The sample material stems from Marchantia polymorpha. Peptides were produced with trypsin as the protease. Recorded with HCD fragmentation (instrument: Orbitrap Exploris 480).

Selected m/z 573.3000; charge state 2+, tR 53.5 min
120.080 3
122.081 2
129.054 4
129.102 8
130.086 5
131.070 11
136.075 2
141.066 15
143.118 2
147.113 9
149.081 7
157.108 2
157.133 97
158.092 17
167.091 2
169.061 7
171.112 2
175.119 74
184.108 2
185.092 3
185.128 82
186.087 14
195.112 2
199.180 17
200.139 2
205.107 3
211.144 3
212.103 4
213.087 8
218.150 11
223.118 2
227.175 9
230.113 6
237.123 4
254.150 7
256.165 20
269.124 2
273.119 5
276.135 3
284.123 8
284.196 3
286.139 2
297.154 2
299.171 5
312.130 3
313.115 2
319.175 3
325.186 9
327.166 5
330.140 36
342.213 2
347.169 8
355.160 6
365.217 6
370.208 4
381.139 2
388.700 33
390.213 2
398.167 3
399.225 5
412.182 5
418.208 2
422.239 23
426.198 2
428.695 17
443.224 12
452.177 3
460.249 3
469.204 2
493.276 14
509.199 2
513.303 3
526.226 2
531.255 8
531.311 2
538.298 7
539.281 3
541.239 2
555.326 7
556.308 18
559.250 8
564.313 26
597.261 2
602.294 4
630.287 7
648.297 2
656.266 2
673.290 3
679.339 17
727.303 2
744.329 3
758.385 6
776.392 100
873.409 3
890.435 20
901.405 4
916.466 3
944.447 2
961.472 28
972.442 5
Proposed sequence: ALANPDAAGFAK
ID confidence: secure, 99%
Modifications: none; Monoisotopic mass: 1144.5877 Da; Error: -1.9 ppm; Bond coverage: 10 of 11; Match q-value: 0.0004; From protein: Uncharacterized protein (AXG93_4831s1400, A0A176W8N4); Organism: Marchantia polymorpha; Observed mass: 1144.585 Da; Specificity: one end was not made by the enzyme
Ion assignments: 120.080 immonium F, 129.102 y1-H2O, 130.086 y1-NH3, 147.113 y1, 157.133 a2, 158.092 int. AN-CO, 184.108 int. NP-CO, 185.092 int. PD-CO, 185.128 b2, 186.087 int. AN, 200.139 y2-H2O, 212.103 int. NP, 213.087 int. PD, 218.150 y2, 256.165 b3, 276.135 int. AGF, 284.123 int. PDA, 299.171 int. LAN, 342.213 a4, 347.169 int. AAGF, 355.160 int. PDAA, 365.217 y3, 370.208 b4, 388.700 y8++, 398.167 int. ANPD, 412.182 int. PDAAG, 422.239 y4, 493.276 y5, 559.250 int. PDAAGF, 564.313 y6, 679.339 y7, 758.385 y8-H2O, 776.392 y8, 873.409 y9-NH3, 890.435 y9, 944.447 y10-NH3, 961.472 y10